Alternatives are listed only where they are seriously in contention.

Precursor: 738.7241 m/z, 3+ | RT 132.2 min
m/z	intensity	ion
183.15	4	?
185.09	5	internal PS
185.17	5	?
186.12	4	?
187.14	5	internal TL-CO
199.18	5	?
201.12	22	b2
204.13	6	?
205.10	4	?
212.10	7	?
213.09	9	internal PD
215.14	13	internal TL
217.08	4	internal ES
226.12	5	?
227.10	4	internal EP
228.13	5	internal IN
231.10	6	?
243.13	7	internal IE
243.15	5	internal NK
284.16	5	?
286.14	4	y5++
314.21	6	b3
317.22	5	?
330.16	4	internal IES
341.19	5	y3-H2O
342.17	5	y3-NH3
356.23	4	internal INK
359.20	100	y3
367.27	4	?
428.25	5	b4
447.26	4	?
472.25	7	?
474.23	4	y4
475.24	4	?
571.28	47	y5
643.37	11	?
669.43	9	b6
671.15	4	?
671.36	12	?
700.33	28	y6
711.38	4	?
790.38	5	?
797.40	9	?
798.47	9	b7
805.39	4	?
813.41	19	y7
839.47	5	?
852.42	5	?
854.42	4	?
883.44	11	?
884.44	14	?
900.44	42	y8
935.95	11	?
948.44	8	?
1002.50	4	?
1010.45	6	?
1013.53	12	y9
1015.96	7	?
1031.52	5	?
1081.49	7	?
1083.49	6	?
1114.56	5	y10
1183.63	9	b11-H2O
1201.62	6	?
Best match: SLINKIESQSTLSIEPDPSR
Assignment confidence: very high, 99%
Other contenders: n/a
Molecular formula: C94H160N26O35
Calculated monoisotopic mass: 2213.1539 Da
Error: -1.6 ppm
Matched intensity: 64%
Backbone bonds with an ion: 13 of 19
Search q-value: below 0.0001
From protein: Lipoprotein (CT1770, Q8KBL6)
Taxon: Chlorobaculum tepidum

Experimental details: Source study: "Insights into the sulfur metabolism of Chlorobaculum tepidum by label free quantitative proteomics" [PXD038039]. Sample origin: Chlorobaculum tepidum TLS. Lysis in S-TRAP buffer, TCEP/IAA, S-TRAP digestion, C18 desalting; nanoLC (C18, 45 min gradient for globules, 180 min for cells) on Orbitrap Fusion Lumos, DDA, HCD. The sample: material: whole cell lysate; time: 20 hours post incubation. Proteins were subjected to digestion with trypsin. MS/MS fragmentation: HCD.